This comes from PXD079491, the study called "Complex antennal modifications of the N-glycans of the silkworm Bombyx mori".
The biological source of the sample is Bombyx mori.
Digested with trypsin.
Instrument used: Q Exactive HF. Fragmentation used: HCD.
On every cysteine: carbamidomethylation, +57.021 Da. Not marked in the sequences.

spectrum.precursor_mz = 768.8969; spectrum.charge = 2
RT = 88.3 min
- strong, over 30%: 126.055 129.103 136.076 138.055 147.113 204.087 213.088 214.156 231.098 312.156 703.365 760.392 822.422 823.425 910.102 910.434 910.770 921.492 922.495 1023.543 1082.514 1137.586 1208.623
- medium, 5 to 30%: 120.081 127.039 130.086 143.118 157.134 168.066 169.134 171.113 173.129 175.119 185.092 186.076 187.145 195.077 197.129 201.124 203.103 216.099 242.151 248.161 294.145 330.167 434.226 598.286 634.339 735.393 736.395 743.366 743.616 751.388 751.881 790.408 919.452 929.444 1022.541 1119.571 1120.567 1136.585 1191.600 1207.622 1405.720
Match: ETVANTVSTTVDATK
Probability correct: 99%
Mods: none
Molecular formula: C63H109N17O27
Monoisotopic mass: 1535.7679 Da
Precursor error: +7.4 ppm
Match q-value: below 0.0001
Observed mass: 1535.779 Da
Assignments: 147.113 -> y1, 248.161 -> y2, 434.226 -> y4, 634.339 -> y6, 735.393 -> y7, 822.422 -> y8, 921.492 -> y9, 1022.541 -> y10, 1136.585 -> y11, 1207.622 -> y12, 231.098 -> b2, 330.167 -> b3, 129.103 -> y1-H2O, 130.086 -> y1-NH3, 213.088 -> b2-H2O, 312.156 -> b3-H2O, 598.286 -> b6-H2O, 203.103 -> a2